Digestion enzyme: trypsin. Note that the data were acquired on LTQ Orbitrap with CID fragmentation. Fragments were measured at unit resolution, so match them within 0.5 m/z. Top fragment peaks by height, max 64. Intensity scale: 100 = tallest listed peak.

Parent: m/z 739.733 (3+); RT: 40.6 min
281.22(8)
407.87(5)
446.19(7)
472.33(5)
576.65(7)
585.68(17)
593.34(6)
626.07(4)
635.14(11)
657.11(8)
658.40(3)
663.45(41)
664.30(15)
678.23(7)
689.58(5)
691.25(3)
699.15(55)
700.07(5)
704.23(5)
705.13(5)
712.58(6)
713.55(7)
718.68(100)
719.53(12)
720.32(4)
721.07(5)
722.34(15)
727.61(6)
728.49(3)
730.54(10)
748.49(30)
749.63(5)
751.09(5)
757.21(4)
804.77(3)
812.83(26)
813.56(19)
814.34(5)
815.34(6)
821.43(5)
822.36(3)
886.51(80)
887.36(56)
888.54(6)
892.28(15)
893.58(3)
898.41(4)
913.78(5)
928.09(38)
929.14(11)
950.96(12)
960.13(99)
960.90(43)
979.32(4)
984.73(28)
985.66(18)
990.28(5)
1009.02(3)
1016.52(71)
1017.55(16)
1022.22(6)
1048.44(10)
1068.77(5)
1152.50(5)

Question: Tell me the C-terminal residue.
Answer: Residue: arginine (R).

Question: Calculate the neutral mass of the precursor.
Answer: 2216.177 Da [(m/z − 1.00728) × 3].

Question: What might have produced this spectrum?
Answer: GKIM(ox)FEVAGVPEEVAREALR [0.99]

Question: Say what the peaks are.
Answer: 960.13 = y17²⁺ | 886.51 = y16²⁺ | 1016.52 = y18²⁺ | 699.15 = y13²⁺ | 663.45 = y12²⁺ | 748.49 = y14²⁺ | 812.83 = y15²⁺ | 722.34 = b6 | 892.28 = b8 | 950.96 = y17-H2O²⁺ | 635.14 = y11²⁺ | 1048.44 = b10 | 446.19 = b4 | 593.34 = b5 | 1022.22 = b19²⁺ | 704.23 = b6-H2O | 821.43 = b7 | 822.36 = b7 M+1

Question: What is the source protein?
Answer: Large ribosomal subunit protein uL16 (rplP, A0A2T5IP78), residues 100 to 119.